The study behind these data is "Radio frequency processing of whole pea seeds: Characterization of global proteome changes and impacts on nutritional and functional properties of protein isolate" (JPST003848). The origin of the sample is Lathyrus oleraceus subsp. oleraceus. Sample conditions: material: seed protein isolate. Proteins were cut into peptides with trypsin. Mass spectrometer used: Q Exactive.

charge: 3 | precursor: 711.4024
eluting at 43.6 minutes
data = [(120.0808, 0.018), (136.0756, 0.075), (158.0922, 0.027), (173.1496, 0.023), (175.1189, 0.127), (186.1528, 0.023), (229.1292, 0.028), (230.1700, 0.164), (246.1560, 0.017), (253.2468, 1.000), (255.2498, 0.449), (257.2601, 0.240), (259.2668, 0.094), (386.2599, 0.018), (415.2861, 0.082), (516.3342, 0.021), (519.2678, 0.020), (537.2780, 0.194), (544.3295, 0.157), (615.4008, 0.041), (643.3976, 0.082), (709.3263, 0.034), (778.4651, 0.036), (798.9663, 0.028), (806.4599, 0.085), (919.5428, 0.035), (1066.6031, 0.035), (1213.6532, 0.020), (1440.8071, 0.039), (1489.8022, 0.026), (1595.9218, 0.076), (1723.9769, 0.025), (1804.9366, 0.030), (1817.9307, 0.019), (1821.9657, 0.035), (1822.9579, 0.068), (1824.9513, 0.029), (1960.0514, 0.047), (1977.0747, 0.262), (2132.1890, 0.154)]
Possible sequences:
  GK[+229.1629]EVYLFK[+229.1629]GDQYAR: 99%
Modified residues: a TMT 6/10/11-plex tag on K2 and a TMT 6/10/11-plex tag on K8; Calculated monoisotopic mass: 2131.1832 Da; Precursor error: +1.0 ppm; Share of listed intensity explained: 40%; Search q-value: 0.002
Peak annotations: [(120.0808, "imm F"), (136.0756, "imm Y"), (158.0922, "y(1)-NH3+"), (175.1189, "y(1)+"), (229.1292, "y(2)-NH3+"), (230.1700, "intact tag"), (246.1560, "y(2)+"), (415.2861, "b(2)+"), (516.3342, "a(3)+"), (519.2678, "y(4)-H2O+"), (537.2780, "y(4)+"), (544.3295, "b(3)+"), (615.4008, "a(4)+"), (643.3976, "b(4)+"), (709.3263, "y(6)+"), (778.4651, "a(5)+"), (806.4599, "b(5)+"), (919.5428, "b(6)+"), (1066.6031, "precursor++"), (1213.6532, "y(8)+"), (1489.8022, "y(10)+"), (1595.9218, "b(10)+"), (1723.9769, "b(11)+"), (2132.1890, "precursor+")]